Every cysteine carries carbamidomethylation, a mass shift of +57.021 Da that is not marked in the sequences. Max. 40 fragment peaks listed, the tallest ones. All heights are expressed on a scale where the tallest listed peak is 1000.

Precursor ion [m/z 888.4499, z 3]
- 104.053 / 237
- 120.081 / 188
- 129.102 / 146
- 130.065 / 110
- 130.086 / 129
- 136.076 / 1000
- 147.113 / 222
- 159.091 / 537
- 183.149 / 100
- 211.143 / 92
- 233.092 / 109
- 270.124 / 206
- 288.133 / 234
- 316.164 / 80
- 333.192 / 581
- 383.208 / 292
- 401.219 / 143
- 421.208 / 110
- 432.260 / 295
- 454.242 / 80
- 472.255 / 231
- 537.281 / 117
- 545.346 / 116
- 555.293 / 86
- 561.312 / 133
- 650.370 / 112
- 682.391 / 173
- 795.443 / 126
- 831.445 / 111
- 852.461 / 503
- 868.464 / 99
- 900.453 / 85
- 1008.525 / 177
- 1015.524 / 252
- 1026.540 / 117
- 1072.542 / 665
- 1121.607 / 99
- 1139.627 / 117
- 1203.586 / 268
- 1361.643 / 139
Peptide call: WTLAPIWGTLYSAMGYGSYIVWK
Assignment confidence: almost certain
Calculated mass: 2662.3294 Da | Intensity explained: 89% | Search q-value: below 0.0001 | Source protein: Translocator protein (Tspo, P50637) | Location: 47-69 | Species: Mus musculus | Precursor neutral mass: 2662.328 Da
Peak identities: immonium Y 136.076 | y9 1072.542 | y2 333.192 | immonium W 159.091 | y7 852.461 | y3 432.260 | b3-H2O 383.208 | y10 1203.586 | y8 1015.524 | immonium M 104.053 | b2 288.133 | b4 472.255 | y1 147.113 | b2-H2O 270.124 | b9-H2O 1008.525 | b6 682.391 | y1-H2O 129.102 | b3 401.219 | y12 1361.643 | y1-NH3 130.086 | y6 795.443 | b9 1026.540 | b10 1139.627 | y4 545.346 | internal-GSYI 421.208 | internal-PI-CO 183.149 | b7 868.464 | b10-H2O 1121.607 | internal-PI 211.143 | internal-PIWGT 555.293 | y2-NH3 316.164 | b4-H2O 454.242

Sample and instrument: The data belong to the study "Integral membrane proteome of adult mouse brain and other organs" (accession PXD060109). The analysed material came from Mus musculus. Conditions of this sample: genotype: wild type; material: lung; extract: integral membrane fraction (carbonate-extracted); time: adult. Enzymatic digestion was performed using trypsin.